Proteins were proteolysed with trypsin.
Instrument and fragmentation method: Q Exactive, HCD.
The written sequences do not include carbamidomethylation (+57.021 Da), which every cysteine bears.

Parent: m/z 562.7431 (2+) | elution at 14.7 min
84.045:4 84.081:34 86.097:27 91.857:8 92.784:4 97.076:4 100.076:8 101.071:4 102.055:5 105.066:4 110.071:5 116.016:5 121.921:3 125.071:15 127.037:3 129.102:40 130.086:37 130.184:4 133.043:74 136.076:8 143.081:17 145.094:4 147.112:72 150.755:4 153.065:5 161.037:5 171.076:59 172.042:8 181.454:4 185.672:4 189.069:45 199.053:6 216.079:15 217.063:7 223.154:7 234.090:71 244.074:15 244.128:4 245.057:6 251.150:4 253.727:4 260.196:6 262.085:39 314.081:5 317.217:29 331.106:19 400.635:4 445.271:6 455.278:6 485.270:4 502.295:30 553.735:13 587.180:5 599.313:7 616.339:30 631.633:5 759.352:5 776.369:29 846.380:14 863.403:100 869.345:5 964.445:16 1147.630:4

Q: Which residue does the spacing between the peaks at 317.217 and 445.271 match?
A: The step is 128.054; glutamine (Q) has residue mass 128.059 and matches it.

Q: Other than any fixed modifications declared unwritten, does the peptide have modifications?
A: Negative.

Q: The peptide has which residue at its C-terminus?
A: K, lysine.

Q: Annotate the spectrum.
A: Q-NH3 immonium 84.045, K-NH3 immonium 84.081, L/I immonium 86.097, Q immonium 101.071, y1-H2O 129.102, y1-NH3 130.086, a1 133.043, y1 147.112, a2 234.090, b2-H2O 244.074, y2 260.196, b2 262.085, y3 317.217, b3-H2O 331.106, y4 445.271, y5-NH3 485.270, y5 502.295, precursor-H2O²⁺ 553.735, y6-NH3 599.313, y6 616.339, y7 776.369, y8-NH3 846.380, y8 863.403, y9 964.445

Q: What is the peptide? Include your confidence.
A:
1. CTSCNGQGIK | 99%

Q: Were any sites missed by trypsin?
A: Count: 0.

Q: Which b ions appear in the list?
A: b2.